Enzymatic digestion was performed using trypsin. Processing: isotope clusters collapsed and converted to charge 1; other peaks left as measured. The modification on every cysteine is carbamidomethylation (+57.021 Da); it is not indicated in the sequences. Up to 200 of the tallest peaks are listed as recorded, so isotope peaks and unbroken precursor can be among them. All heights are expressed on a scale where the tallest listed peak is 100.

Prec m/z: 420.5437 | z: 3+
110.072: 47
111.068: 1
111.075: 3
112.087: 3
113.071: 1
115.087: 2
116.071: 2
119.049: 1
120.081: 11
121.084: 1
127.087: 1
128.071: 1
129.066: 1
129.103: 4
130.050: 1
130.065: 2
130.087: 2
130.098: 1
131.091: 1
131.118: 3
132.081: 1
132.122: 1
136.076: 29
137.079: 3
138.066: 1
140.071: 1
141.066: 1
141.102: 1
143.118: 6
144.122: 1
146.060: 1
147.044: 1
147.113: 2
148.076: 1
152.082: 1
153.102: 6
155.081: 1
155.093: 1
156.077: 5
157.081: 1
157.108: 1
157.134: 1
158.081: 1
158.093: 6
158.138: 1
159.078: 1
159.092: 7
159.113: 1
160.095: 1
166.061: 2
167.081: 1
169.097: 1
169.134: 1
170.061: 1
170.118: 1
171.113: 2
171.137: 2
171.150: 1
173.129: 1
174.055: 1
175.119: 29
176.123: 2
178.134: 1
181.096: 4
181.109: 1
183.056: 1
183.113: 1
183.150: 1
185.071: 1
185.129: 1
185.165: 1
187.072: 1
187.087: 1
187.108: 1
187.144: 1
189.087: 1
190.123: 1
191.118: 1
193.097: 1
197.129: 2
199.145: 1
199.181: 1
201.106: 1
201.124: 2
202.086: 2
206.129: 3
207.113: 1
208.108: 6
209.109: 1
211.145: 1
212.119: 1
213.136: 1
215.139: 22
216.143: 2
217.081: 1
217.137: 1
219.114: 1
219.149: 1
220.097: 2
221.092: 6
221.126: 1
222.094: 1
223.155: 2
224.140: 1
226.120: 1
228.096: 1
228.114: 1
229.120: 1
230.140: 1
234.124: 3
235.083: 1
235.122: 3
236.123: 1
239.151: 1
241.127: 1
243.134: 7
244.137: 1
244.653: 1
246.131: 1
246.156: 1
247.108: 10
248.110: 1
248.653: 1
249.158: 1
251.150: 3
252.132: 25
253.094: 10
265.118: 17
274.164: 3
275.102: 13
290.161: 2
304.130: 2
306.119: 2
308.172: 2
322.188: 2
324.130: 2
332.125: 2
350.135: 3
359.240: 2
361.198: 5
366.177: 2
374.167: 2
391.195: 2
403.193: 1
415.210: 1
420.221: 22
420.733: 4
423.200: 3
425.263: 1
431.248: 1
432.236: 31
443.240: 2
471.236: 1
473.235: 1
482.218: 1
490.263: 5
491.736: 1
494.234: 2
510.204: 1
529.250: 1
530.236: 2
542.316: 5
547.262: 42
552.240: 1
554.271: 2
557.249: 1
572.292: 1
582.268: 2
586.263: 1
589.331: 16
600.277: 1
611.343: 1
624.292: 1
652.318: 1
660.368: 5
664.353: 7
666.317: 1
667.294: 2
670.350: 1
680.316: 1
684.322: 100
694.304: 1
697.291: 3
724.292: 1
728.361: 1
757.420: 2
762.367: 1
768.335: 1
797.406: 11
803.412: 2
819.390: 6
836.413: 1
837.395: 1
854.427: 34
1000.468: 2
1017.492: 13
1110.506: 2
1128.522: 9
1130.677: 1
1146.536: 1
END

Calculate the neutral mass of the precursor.
In daltons, 1258.609, from (m/z − 1.00728) × 3.

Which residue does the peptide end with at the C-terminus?
Arginine (R).

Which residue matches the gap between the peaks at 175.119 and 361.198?
The gap comes to 186.079. The residue that fits is tryptophan (W), residue mass 186.079.

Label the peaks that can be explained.
Imm-H 110.072; Imm-H+i 111.075; Imm-R-NH3 112.087; Imm-Y 136.076; Imm-Y+i 137.079; int(GL-CO) 143.118; int(GL-CO)+i 144.122; y1-H2O 157.108; y1-NH3 158.093; int(DA-CO) 159.078; Imm-W 159.092; Imm-W+i 160.095; int(GL) 171.113; y1 175.119; y1+i 176.123; int(DA) 187.072; int(YG-CO) 193.097; y3-NH3^2 208.108; a2 215.139; a2+i 216.143; int(YG) 221.092; int(YG)+i 222.094; int(LH-CO) 223.155; b2 243.134; b2+i 244.137; int(LH) 251.150; int(HD) 253.094; int(GLH) 308.172; int(HDA) 324.130; int(EYG-H2O) 332.125; int(EYG) 350.135; y2 361.198; int(LHD) 366.177; y3-NH3 415.210; int(GLHD) 423.200; y3 432.236; int(YGLH) 471.236; y4-H2O 529.250; y4-NH3 530.236; y4 547.262; y5-H2O 666.317; y5-NH3 667.294; y5 684.322; y6 797.406; y7-H2O 836.413; y7-NH3 837.395; y7 854.427; y8-NH3 1000.468; y8 1017.492; y9-H2O 1128.522; y9 1146.536

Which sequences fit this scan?
IEYGLHDAWR
Confidence: very high, 99%
Other possibilities: n/a

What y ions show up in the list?
y1, y2, y3, y4, y5, y6, y7, y8 and y9.

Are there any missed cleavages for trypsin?
Zero missed sites.